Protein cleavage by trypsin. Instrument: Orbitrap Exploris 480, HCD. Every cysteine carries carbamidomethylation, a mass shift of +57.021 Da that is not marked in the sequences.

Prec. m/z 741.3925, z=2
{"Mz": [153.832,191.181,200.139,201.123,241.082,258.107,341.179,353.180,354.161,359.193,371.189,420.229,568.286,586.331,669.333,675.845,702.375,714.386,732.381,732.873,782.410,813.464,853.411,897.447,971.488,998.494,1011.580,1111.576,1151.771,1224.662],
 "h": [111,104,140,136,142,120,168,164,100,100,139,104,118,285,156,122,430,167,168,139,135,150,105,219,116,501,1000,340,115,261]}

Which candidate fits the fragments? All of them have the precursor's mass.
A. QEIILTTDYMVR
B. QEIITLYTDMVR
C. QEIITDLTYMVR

C. Per candidate, the matched b and y ions number 6 for A, 6 for B and 9 for C.

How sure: fairly confident
Fragment matches: {"y_4": 568.286, "y_5": 669.333, "y_6": 782.410, "y_7": 897.447, "y_8": 998.494, "y_9": 1111.576, "y_10": 1224.662, "b_2": 258.107, "b_3": 371.189, "b_2-NH3": 241.082, "b_3-H2O": 353.180, "b_3-NH3": 354.161, "prec-H2O++": 732.381, "prec-NH3++": 732.873}